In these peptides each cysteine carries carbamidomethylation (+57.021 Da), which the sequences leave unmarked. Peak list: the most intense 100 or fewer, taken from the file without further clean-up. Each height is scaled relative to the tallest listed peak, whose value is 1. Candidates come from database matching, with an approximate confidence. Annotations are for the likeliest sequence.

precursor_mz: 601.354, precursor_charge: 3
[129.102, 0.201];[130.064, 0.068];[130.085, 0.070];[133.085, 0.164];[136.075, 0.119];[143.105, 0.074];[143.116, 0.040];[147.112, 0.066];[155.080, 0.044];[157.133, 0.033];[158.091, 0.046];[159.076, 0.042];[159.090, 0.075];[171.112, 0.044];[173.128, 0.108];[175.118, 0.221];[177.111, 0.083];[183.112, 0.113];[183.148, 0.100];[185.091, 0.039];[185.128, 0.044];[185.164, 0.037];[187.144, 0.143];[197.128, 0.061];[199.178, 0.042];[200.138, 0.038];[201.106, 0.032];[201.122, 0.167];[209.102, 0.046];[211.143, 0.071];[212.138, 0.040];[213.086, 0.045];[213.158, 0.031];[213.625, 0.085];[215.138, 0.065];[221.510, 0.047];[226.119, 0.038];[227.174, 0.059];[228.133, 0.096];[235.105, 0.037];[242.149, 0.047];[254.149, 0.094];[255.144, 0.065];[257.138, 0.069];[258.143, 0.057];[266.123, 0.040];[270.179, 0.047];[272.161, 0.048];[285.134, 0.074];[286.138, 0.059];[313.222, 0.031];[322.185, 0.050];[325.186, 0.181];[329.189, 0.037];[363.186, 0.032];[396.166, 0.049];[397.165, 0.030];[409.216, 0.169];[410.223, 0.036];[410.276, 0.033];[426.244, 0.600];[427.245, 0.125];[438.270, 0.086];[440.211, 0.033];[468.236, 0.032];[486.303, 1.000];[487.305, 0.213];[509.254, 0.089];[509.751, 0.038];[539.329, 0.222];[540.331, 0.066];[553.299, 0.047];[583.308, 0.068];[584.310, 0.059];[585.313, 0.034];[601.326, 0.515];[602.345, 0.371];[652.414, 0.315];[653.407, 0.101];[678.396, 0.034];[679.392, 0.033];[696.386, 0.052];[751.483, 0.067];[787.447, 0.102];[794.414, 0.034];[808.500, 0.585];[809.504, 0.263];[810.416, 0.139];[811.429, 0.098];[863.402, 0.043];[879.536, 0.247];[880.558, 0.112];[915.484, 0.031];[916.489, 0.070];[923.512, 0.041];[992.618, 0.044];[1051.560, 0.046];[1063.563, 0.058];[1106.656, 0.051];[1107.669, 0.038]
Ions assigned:
y1 +R	175.118
y3 +GP	329.189
y4 +P	426.244
y4^2+	213.625
y5 +L	539.329
y6 +I	652.414
y7 +V	751.483
y8 +G	808.500
y9 +A	879.536
y10 +L	992.618
y11 +N	1106.656
b2 +LS	201.122
b3 +A	272.161
b6 +VDP	583.308
b7 +L	696.386
b8 +N	810.416
b9 +L	923.512
b11 +AG	1051.560
y1-NH3	158.091
y2-NH3	255.144
y4-NH3	409.216
b2-H2O	183.112
b3-H2O	254.149
b5-H2O	468.236
a2	173.128
internal AV-CO	143.116
internal PG	155.080
internal LA-CO	157.133
internal SA	159.076
internal AV	171.112
internal PL-CO	183.148
internal DP-CO	185.091
internal LA	185.128
internal VI-CO	185.164
internal IL-CO	199.178
internal LN-CO	200.138
internal PL	211.143
internal DP	213.086
internal VI	213.158
internal IL	227.174
internal LN	228.133
internal LAG	242.149
internal SAV	258.143
internal GVI	270.179
internal AVD	286.138
internal PLN	325.186
internal PLNL	438.270
internal DPLN	440.211
y4-NH3 isotope	410.223
y4 isotope	427.245
y5 isotope	540.331
y8 isotope	809.504
Sequence: LSAVDPLNLAGVILPGPR
Assignment confidence: very high, 99%
Mods: none
Chemical formula: C82H140N22O23
Theoretical neutral mass: 1801.0462 Da
Share of listed intensity explained: 52%
Bond coverage: 13 of 17
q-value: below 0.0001
From protein: Putative ATP-dependent DNA helicase Lhr (NITMOv2_1042, A0A0K2G950)
Protein positions: 1396-1413

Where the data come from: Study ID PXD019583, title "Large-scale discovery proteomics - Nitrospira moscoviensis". The sample derives from Nitrospira moscoviensis. Sample details: run type: fraction series; strain: M-1; genome: NZ_CP011801.1; material: cells; medium: NOB mineral salts medium with nitrite; setting: membrane bioreactor, steady state; extract: soluble protein fraction, high pH reversed-phase fractionated; fraction: high pH fraction 8. Cleaved with trypsin. Acquisition instrument: Q Exactive.